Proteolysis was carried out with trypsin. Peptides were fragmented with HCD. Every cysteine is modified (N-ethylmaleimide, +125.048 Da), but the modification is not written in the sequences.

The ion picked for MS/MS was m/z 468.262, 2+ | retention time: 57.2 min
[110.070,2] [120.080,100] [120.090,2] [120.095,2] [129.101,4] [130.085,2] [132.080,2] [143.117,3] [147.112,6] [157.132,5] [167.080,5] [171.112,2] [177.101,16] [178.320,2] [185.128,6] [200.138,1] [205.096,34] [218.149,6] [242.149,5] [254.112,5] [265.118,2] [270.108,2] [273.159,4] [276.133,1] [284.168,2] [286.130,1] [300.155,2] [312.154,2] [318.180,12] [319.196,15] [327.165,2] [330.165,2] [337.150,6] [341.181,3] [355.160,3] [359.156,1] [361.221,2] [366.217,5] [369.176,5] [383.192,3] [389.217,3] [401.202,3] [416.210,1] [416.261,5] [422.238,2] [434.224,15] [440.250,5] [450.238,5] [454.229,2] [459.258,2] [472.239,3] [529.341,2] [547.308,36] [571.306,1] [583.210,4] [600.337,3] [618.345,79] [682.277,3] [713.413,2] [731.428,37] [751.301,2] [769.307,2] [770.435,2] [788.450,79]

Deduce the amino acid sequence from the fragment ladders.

The 2+ precursor ion, m/z 468.262, has neutral mass 934.509 Da.

y series, reading in from the C-terminus, initial value water plus a proton (19.018):
y1 147.112: +128.094 = K
y2 218.149: +71.037 = A
y3 319.196: +101.047 = T
y4 434.224: +115.028 = D
y5 547.308: +113.084 = L/I
y6 618.345: +71.037 = A
y7 731.428: +113.083 = L/I
y8 788.450: +57.022 = G
Remaining mass between the last y ion and MH+: 147.07 = F

The b series goes from the N-terminus, and its starting value is a proton (1.007):
b2 205.096: +204.089 = a mass that would fit F + G
b3 318.180: +113.084 = L/I
b4 389.217: +71.037 = A

The peptide comes out as FGLALDTAK, calculated mass 934.512 Da. The masses do not tell L from I, so that choice is not read from the ladders.

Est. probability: 0.99
Peak assignments: Imm-F at 120.080, y1-H2O at 129.101, y1-NH3 at 130.085, int GL-CO at 143.117, y1 at 147.112, int LA-CO at 157.132, int GL at 171.112, a2 at 177.101, int LA at 185.128, y2-H2O at 200.138, b2 at 205.096, y2 at 218.149, int GLA at 242.149, int ALD at 300.155, int LDT-H2O at 312.154, b3 at 318.180, y3 at 319.196, int LDT at 330.165, a4 at 361.221, y7++ at 366.217, b4 at 389.217, int ALDT at 401.202, y4-H2O at 416.210, y4 at 434.224, precursor-H2O++ at 459.258, y5 at 547.308, y6-H2O at 600.337, y6 at 618.345, y7-H2O at 713.413, y7 at 731.428, y8-H2O at 770.435, y8 at 788.450